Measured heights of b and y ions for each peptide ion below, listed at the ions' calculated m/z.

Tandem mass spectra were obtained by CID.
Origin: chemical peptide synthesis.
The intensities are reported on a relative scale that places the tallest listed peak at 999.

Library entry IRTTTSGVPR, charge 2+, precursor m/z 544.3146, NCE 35
175.119 = 90 (y1)
270.192 = 160 (b2)
272.172 = 200 (y2)
371.240 = 60 (y3)
428.262 = 120 (y4)
457.259 = 30 (b9++)
472.288 = 20 (b4)
487.773 = 160 (y9++)
515.294 = 210 (y5)
573.336 = 20 (b5)
616.341 = 170 (y6)
660.367 = 40 (b6)
717.389 = 420 (y7)
816.457 = 839 (b8)
818.437 = 999 (y8)
913.510 = 140 (b9)

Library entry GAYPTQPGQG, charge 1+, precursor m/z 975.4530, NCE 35
358.172 = 280 (y4)
389.182 = 10 (b4)
486.231 = 80 (y5)
490.230 = 60 (b5)
618.288 = 749 (b6)
684.331 = 999 (y7)
715.341 = 20 (b7)
772.362 = 50 (b8)
847.394 = 330 (y8)
900.421 = 380 (b9)

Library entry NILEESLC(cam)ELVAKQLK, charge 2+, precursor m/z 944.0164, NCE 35
341.218 = 160 (b3)
388.255 = 190 (y3)
464.795 = 10 (y8++)
470.261 = 110 (b4)
516.350 = 330 (y4)
544.810 = 40 (y9++)
587.388 = 849 (y5)
599.304 = 100 (b5)
644.868 = 130 (y11++)
686.336 = 509 (b6)
709.390 = 190 (y12++)
750.392 = 70 (b13++)
773.911 = 430 (y13++)
799.540 = 440 (y7)
814.422 = 130 (b14++)
830.453 = 999 (y14++)
870.964 = 80 (b15++)
886.995 = 160 (y15++)
928.583 = 330 (y8)
959.450 = 70 (b8)
1088.613 = 959 (y9)
1201.697 = 649 (y10)
1288.729 = 699 (y11)
1300.645 = 220 (b11)
1371.682 = 150 (b12)
1417.772 = 390 (y12)
1499.777 = 30 (b13)
1546.815 = 300 (y13)
1627.836 = 120 (b14)
1659.899 = 150 (y14)
1740.920 = 140 (b15)

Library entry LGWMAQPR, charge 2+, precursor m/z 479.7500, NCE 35
171.113 = 30 (b2)
175.119 = 20 (y1)
272.172 = 509 (y2)
357.192 = 400 (b3)
394.697 = 999 (y6++)
400.230 = 340 (y3)
423.208 = 40 (y7++)
471.267 = 799 (y4)
488.233 = 110 (b4)
559.270 = 210 (b5)
602.308 = 569 (y5)
687.328 = 340 (b6)
788.387 = 120 (y6)
845.409 = 130 (y7)